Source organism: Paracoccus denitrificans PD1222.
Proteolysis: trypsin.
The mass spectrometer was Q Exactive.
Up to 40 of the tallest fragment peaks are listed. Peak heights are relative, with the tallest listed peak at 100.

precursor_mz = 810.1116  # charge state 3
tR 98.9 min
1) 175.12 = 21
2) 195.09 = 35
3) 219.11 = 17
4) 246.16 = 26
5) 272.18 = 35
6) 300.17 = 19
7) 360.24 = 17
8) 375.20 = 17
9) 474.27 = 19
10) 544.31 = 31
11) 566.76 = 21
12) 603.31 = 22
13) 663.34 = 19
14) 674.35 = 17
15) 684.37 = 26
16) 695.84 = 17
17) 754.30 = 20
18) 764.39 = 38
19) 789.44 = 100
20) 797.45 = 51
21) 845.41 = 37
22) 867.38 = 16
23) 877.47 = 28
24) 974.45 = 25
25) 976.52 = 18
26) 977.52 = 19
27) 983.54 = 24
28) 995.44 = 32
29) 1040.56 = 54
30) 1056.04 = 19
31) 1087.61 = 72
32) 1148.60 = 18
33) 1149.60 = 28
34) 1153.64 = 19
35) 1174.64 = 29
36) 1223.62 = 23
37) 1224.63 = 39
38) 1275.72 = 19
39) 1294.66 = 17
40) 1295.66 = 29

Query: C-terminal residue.
K, lysine.

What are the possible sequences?
RVLDAEIWGLTSPLLTTSDGRK
Probability correct: 0.99

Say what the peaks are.
- y3, 360.24
- y6, 663.34
- y7, 764.39
- y8, 877.47
- y10, 1087.61
- y10(2+), 544.31
- y11, 1174.64
- b6, 684.37
- b7, 797.45
- b8, 983.54
- b9, 1040.56
- b10, 1153.64
Probable co-eluting peptide: WIVEVVDGLAANGEEGNAEVEAR [z=3] - y1 175.12, y2 246.16, b2 300.17, y3 375.20, y4 474.27, y5 603.31, y6 674.35, y8 845.41, y9 974.45